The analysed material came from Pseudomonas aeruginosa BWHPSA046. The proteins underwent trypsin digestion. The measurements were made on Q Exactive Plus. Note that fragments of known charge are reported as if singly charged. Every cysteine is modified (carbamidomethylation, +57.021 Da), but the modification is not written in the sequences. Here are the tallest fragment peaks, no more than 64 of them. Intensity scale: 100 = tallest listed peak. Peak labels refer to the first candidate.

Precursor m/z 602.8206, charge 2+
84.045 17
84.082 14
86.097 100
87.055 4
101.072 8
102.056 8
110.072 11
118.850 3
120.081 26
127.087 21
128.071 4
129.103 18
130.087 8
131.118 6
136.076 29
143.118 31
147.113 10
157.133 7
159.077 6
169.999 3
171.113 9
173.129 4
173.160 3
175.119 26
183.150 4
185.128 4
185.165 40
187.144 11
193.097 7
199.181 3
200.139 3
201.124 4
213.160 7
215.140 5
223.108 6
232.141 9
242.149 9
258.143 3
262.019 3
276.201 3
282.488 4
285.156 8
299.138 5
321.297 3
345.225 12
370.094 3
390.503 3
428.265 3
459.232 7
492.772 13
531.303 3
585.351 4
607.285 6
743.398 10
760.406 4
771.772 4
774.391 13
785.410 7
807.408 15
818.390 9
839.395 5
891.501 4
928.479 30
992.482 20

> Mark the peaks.
immonium L/I = 86.097, a2+ = 185.165, y9-CH4SO+ = 928.479, y1+ = 175.119, y9+ = 992.482, immonium Q-NH3 = 84.045, y7+ = 807.408, y3+ = 345.225, y2+ = 232.141, immonium Q = 101.072, internal VGQ = 285.156, b2+ = 213.160, y8-H2O++ = 459.232, y5+ = 607.285

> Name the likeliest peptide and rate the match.
LVGQSLM(ox)DIGR
Certainty: near certain

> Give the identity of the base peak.
m/z 86.097, ion immonium L/I, the immonium ion of leucine or isoleucine.

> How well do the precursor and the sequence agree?
The expected m/z is 602.8214, making the error -1.3 ppm.

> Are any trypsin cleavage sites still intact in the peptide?
None were missed.